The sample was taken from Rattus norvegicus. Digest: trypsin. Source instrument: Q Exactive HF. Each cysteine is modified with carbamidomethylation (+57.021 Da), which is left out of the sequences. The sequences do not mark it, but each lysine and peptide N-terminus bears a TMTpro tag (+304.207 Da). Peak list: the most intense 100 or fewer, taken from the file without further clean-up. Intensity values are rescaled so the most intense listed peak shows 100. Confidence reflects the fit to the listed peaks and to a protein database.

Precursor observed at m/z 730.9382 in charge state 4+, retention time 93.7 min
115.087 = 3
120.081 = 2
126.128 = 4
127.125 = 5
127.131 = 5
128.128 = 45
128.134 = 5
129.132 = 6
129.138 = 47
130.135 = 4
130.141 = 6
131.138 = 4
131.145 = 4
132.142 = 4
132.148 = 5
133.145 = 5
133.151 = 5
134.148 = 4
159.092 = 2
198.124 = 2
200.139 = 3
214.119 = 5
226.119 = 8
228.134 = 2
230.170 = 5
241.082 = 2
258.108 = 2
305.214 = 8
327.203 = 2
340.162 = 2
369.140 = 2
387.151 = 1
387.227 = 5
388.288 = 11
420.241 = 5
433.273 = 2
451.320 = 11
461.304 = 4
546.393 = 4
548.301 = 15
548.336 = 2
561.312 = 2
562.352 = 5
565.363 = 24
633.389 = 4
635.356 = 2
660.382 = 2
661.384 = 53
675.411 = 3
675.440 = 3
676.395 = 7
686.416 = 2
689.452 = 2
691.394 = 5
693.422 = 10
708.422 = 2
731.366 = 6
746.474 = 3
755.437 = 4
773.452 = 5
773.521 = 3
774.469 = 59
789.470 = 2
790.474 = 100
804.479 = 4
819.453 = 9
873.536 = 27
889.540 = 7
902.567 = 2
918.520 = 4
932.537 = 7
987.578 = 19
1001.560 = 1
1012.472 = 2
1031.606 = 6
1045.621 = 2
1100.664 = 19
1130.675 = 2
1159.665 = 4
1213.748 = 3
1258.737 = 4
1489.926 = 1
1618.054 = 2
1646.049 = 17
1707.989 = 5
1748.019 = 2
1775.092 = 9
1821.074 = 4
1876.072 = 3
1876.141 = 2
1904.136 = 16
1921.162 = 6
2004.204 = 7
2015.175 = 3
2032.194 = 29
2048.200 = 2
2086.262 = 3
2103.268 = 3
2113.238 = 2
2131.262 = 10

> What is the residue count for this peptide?
The peptide has 17 residues.

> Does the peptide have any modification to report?
None to report.

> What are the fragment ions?
y1 +K (451.32), y2 +N (565.36), y3 +Q (693.42), y4 +P (790.47), y5 +V (889.54), y9 (1707.99), y10 +L (1821.07), y12 +NL (2048.20), y14^2 +IV (1130.68), b1 +D (420.24), b2 +Q (548.30), b3 +L (661.38), b4 +I (774.47), b5 +V (873.54), b6 +N (987.58), b7 +L (1100.66), b8 +L (1213.75), b9 +K (1646.05), b10 +E (1775.09), b11 +E (1904.14), b12 +Q (2032.19), b13 +V (2131.26), y2-17 (548.34), y3-18 (675.41), y3-17 (676.40), y4-17 (773.45), y4-17^2 (387.23), b12-17 (2015.18), b13-18 (2113.24), a3 (633.39), a4 (746.47), a9 (1618.05), a11 (1876.14), a12 (2004.20), a13 (2103.27), internal PQ-28 (198.12), internal NL-28 (200.14), internal VN (214.12), internal PQ (226.12), internal NL (228.13), internal EQ (258.11), internal IVN (327.20), internal PQN (340.16), internal EEQ-18 (369.14), internal EEQ (387.15), internal LK (546.39), internal KE (562.35), internal LKE (675.44), internal KEE (691.39), internal NLLK (773.52), internal LKEE (804.48), internal KEEQ (819.45), tag ion (305.21), reporter (126.13), reporter (127.13), reporter (127.13), reporter (128.13), reporter (128.13), reporter (129.13), reporter (129.14), reporter (130.14), reporter (130.14), reporter (131.14), reporter (131.15), reporter (132.14), reporter (132.15), reporter (133.15), reporter (133.15), reporter (134.15)

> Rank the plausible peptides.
{"DQLIVNLLKEEQVPQNK": "99%"}

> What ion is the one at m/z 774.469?
mz=774.469; ion=b4; description=the first 4 residues (DQLI), charge 1+

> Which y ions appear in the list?
y1, y2, y3, y4, y5, y9, y10, y12 and y14.